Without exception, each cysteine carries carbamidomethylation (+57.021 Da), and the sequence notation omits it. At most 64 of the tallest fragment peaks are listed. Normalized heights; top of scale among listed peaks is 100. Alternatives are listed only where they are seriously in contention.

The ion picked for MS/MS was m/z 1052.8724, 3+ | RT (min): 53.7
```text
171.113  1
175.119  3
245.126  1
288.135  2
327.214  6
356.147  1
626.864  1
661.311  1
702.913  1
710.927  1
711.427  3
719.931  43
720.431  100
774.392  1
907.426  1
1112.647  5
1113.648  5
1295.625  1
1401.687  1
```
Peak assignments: 907.426 y8, 661.311 b6, 774.392 b7
Top hit: ALSDHHIYLEGTLLKPNM[Oxidation]VTPGHACTHK 60%; none of these 40%
Precursor neutral mass: 3155.595 Da

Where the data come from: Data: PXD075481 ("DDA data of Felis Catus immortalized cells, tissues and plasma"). The sample originates from Felis catus. Recorded for this sample: material: brain tissue; health: healthy. The proteins were cleaved with trypsin. These are HCD spectra acquired on Q Exactive HF.